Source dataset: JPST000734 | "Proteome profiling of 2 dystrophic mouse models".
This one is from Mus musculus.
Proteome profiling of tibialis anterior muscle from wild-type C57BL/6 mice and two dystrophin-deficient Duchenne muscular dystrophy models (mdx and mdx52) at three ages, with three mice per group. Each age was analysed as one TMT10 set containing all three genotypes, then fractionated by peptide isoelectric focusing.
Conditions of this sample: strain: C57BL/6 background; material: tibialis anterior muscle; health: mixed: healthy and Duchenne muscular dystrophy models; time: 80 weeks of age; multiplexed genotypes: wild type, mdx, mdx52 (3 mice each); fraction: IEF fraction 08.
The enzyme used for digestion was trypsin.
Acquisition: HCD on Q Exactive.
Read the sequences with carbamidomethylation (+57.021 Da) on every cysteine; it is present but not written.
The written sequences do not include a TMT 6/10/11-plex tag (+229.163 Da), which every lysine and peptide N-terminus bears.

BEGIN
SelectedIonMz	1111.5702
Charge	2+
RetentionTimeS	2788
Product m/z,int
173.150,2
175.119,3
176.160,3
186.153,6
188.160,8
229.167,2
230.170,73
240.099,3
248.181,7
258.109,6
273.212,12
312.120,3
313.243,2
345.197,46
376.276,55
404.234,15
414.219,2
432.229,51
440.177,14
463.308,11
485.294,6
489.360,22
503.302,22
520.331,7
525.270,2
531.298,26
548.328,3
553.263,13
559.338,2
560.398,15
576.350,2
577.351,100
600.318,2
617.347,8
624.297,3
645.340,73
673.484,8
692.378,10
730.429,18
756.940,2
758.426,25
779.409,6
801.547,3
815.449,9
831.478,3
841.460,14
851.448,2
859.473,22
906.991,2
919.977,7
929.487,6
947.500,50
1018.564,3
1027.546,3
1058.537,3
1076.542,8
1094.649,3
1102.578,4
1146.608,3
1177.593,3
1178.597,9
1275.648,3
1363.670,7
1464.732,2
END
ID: DSVNLTWTEPASDGGSK
Probability: 99%
Molecular formula: C90[13C]8H154N22[15N]2O34
Monoisotopic mass: 2221.1268 Da
Error: -0.4 ppm
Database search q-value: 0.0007
Species: Mus musculus
Order taken from the database: P10-A11
Fragment annotation: 376.276 is y1 | 463.308 is y2 | 520.331 is y3 | 577.351 is y4 | 692.378 is y5 | 779.409 is y6 | 947.500 is y8 | 1076.542 is y9 | 1177.593 is y10 | 1363.670 is y11 | 345.197 is b1 | 432.229 is b2 | 531.298 is b3 | 645.340 is b4 | 758.426 is b5 | 859.473 is b6 | 1146.608 is b8 | 1275.648 is b9 | 559.338 is y4-H2O | 929.487 is y8-H2O | 1058.537 is y9-H2O | 414.219 is b2-H2O | 841.460 is b6-H2O | 1027.546 is b7-H2O | 404.234 is a2 | 503.302 is a3 | 617.347 is a4 | 730.429 is a5 | 831.478 is a6 | 230.170 is whole tag